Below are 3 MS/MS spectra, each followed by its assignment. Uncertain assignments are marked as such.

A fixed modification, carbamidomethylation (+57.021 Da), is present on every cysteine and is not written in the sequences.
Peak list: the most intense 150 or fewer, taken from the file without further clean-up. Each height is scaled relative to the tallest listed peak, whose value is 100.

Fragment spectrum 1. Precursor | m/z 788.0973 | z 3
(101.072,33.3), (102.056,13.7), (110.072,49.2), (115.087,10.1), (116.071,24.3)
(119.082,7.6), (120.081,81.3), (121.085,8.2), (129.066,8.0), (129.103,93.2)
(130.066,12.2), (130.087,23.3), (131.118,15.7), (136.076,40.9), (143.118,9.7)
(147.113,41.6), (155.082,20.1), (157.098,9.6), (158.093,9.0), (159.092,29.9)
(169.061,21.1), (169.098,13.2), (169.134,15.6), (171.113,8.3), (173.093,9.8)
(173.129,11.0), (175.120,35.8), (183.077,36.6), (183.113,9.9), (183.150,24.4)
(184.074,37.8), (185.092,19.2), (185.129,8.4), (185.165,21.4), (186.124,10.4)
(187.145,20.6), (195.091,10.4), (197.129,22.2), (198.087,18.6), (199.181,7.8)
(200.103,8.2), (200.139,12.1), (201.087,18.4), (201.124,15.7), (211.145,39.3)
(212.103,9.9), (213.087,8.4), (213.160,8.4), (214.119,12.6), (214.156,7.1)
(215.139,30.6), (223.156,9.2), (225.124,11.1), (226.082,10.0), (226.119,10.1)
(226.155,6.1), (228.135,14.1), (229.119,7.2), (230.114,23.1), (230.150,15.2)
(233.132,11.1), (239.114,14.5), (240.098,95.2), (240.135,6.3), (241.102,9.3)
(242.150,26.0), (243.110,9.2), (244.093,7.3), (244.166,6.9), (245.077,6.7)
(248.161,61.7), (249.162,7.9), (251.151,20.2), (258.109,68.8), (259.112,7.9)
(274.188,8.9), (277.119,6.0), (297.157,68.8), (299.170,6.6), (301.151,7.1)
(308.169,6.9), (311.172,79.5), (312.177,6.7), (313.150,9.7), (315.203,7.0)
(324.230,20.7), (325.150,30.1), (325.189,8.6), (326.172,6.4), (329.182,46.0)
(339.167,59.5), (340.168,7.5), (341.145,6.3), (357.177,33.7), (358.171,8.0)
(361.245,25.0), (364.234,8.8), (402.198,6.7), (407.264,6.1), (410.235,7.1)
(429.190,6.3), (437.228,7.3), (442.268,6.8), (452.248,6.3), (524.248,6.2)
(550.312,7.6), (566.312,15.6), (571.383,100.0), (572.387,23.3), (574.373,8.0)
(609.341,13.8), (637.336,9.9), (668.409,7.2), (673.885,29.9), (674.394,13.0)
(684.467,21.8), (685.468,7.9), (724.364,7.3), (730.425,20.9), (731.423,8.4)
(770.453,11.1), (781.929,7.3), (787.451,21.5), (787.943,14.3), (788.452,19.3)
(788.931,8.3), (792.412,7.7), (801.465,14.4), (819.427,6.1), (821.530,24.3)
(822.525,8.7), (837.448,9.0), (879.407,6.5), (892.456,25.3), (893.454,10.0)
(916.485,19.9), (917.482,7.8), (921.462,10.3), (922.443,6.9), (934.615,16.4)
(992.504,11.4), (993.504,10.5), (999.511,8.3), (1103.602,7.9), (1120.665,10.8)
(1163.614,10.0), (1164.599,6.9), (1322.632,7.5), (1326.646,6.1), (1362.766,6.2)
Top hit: E[Methyl]GGVITTQAENQWLHLPLITK (confidence 85%)
Molecular formula: C107H172N28O32
Annotation: immonium Q (101.072), immonium E (102.056), immonium H (110.072), a1 (116.071), y1-H2O (129.103), y1-NH3 (130.087), y1 (147.113), immonium W (159.092), a2 (173.093), b2-H2O (183.077), b2 (201.087), GGV internal (214.119), a3 (230.114), y2-H2O (230.150), b3-H2O (240.098), b3-H2O 13C (241.102), y2 (248.161), y2 13C (249.162), b3 (258.109), b3 13C (259.112), TQA internal (301.151), LPL internal (324.230), a4 (329.182), b4-H2O (339.167), b4-H2O 13C (340.168), b4 (357.177), y3 (361.245), LHL internal (364.234), TTQA internal (402.198), NQW internal (429.190), WLH internal (437.228), b5-H2O (452.248), WLHL internal (550.312), y5 (571.383), y5 13C (572.387), y6 (684.467), y6 13C (685.468), y7 (821.530), y14-NH3 2+ (837.448), y8 (934.615)

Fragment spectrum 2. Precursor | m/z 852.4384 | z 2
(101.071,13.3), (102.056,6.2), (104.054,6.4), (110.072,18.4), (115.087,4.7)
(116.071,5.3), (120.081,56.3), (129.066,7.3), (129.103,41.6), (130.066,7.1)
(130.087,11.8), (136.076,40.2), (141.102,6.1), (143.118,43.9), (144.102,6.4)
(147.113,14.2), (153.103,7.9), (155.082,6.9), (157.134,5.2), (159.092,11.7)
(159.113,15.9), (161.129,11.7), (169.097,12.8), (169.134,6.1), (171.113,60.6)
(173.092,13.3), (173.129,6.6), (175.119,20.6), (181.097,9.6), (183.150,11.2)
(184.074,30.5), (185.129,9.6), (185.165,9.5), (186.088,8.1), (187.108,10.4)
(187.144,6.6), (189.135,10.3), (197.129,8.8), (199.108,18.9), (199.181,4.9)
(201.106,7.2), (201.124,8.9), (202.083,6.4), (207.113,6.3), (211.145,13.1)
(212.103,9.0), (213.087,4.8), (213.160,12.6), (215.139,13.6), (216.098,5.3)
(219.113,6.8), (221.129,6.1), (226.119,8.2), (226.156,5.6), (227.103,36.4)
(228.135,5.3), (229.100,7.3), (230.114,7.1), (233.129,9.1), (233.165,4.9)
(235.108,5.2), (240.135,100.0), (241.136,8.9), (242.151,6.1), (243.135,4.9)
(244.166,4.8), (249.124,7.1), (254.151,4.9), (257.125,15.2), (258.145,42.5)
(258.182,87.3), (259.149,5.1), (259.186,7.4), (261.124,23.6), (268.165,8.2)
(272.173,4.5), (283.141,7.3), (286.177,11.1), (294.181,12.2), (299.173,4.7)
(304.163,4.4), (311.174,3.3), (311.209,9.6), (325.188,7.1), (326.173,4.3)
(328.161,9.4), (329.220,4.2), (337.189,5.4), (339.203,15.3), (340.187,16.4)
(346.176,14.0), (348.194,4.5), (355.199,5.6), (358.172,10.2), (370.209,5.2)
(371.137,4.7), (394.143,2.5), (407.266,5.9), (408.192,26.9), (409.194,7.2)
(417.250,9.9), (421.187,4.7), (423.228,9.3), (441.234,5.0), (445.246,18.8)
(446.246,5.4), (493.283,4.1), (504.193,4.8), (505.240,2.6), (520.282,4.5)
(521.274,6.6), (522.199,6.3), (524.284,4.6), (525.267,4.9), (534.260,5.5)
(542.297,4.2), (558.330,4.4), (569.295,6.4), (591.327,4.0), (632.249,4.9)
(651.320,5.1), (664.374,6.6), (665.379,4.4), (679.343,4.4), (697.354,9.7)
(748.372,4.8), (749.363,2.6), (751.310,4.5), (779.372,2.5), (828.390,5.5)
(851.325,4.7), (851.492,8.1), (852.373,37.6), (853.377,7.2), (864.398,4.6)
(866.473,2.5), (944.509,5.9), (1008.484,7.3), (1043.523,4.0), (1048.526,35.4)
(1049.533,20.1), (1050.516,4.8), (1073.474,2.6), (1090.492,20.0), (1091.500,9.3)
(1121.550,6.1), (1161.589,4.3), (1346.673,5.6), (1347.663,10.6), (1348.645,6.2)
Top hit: no reliable match

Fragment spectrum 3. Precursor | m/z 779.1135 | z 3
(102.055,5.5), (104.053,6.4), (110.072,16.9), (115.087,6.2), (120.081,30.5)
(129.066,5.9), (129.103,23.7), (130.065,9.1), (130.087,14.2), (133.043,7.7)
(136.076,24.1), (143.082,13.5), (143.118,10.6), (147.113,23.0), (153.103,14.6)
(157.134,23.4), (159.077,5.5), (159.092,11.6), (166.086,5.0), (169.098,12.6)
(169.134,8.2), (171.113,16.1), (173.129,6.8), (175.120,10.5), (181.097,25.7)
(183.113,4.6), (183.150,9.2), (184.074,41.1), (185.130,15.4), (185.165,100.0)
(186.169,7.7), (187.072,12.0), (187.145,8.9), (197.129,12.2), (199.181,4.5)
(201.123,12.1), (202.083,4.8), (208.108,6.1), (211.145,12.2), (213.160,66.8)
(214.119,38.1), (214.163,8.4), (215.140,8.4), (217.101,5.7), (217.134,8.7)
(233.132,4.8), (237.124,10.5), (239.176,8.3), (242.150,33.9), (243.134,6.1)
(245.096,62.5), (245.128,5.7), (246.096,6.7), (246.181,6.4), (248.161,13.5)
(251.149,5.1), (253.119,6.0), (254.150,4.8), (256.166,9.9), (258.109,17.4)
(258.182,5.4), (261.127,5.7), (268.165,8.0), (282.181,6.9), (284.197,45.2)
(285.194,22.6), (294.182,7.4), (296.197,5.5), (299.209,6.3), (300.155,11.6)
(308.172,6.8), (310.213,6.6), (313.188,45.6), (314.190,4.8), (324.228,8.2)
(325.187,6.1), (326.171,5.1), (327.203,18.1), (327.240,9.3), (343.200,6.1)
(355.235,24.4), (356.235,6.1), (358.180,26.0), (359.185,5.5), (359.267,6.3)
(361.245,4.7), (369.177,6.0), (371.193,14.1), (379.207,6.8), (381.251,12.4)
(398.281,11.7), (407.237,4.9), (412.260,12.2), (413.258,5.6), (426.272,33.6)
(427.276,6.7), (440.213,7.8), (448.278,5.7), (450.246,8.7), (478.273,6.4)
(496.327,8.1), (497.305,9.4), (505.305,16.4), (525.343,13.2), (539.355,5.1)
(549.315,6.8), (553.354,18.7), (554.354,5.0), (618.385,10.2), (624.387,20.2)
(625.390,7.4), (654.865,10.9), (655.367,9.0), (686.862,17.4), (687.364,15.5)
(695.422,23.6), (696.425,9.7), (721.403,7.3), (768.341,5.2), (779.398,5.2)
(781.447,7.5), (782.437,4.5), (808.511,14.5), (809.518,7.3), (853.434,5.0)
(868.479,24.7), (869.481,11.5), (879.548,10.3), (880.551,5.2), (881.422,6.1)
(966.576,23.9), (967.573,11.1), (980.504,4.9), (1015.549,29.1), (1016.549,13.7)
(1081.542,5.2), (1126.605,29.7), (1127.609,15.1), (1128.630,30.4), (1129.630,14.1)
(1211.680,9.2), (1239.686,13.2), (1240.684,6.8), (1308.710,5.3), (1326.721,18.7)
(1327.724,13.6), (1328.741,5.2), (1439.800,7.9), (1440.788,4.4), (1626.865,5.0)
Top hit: IVAAAVLAGELSLCSALAAGHLVK isolated at M+1 (confidence 99%)
Molecular formula: C104H180N28O30S
Annotation: immonium E (102.055), immonium H (110.072), y1-H2O (129.103), y1-NH3 (130.087), immonium C(cam) (133.043), y1 (147.113), a2 (185.165), a2 13C (186.169), b2 (213.160), AAA internal (214.119), b2 13C (214.163), VAA internal (242.150), y2 (246.181), ALA internal (256.166), AGE internal (258.109), b3 (284.197), GEL internal (300.155), GHL internal (308.172), VAAA internal (313.188), VAAA internal 13C (314.190), ALAA internal (327.203), a4 (327.240), SALA internal (343.200), b4 (355.235), b4 13C (356.235), y3 (359.267), LAGE internal (371.193), AGHL internal (379.207), b5 (426.272), b5 13C (427.276), y4 (496.327), b6 (525.343), y5 (553.354), y5 13C (554.354), y6 (624.387), y6 13C (625.390), y13-H2O 2+ (654.865), y13-H2O 2+ 13C (655.367), y7 (695.422), y7 13C (696.425), y8 (808.511), y8 13C (809.518), y9 (879.548), y9 13C (880.551), y10 (966.576), y10 13C (967.573), y11 (1126.605), y11 13C (1127.609), y12 (1239.686), y12 13C (1240.684), y13-H2O (1308.710), y13 (1326.721), y13 13C (1327.724), y14 (1439.800)

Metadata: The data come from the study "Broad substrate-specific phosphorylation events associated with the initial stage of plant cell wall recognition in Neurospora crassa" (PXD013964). The sample was obtained from Neurospora crassa. Recorded for this sample: strain: FGSC 2489; genotype: wild type; medium: Vogel's salts, pre-grown on 2% sucrose; treatment: D-galacturonic acid + L-rhamnose; dose: 1 mM each; time: 2 minute. Digested with trypsin. The instrument used was Q Exactive.